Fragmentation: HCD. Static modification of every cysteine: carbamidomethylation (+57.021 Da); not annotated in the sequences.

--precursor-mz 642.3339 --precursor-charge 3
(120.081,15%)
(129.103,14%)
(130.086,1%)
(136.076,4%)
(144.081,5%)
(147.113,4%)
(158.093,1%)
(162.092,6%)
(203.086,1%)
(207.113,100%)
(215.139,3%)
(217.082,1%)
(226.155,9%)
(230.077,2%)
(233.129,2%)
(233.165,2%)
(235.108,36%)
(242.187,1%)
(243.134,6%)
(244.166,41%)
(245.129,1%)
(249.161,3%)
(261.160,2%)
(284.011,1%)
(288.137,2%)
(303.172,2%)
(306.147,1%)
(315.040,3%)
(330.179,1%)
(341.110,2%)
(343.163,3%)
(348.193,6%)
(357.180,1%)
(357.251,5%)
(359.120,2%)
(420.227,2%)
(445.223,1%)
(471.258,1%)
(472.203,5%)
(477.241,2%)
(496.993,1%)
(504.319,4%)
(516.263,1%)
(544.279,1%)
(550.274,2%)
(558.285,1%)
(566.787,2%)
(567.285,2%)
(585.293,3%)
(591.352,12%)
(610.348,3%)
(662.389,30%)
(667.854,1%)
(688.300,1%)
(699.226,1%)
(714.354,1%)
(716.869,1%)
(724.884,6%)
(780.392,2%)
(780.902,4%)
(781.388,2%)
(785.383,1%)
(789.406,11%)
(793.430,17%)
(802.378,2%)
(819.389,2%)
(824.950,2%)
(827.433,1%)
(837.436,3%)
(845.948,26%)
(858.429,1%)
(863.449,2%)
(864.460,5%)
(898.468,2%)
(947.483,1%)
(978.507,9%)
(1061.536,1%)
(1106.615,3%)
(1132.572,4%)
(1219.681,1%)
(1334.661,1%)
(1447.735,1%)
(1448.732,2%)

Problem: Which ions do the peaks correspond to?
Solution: 207.113 [a2]; 244.166 [y2]; 235.108 [b2]; 662.389 [y6]; 845.948 [y15++]; 793.430 [y7]; 120.081 [immonium F]; 129.103 [y1-H2O]; 591.352 [y5]; 789.406 [y14++]; 226.155 [y2-H2O]; 978.507 [y9]; 724.884 [y13++]; 348.193 [b3]; 243.134 [internal-LE]; 357.251 [y3]; 472.203 [internal-LEND]; 864.460 [y8]; 504.319 [y4]; 1132.572 [b10]; 147.113 [y1]; 837.436 [y15-NH3++]; 215.139 [internal-LE-CO]; 343.163 [internal-NDL]; 1106.615 [y10]; 610.348 [y11++]; 233.165 [internal-FL-CO]; 819.389 [b7]; 780.392 [y14-H2O++]; 567.285 [b10++ 13C]; 566.787 [b10++]; 341.110 [internal-END-H2O]; 288.137 [internal-ASF-H2O]; 359.120 [internal-END]; 230.077 [internal-ND]; 477.241 [b4]; 261.160 [internal-FL]; 1061.536 [b9]; 130.086 [y1-NH3]; 688.300 [b6-H2O]; 330.179 [b3-H2O]; 242.187 [internal-LK]; 445.223 [internal-KNAM]; 306.147 [internal-ASF]; 947.483 [b8]; 203.086 [internal-AM]; 357.180 [internal-LEN]; 471.258 [internal-NDLK]; 1219.681 [y11]

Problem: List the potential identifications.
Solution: SFLENDLKNAMASFLPK
Confidence: 99%
Lower-ranked matches: n/a

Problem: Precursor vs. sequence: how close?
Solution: +1.8 ppm, based on a calculated m/z of 642.3328.

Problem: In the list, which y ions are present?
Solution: y1, y2, y3, y4, y5, y6, y7, y8, y9, y10, y11, y13, y14 and y15.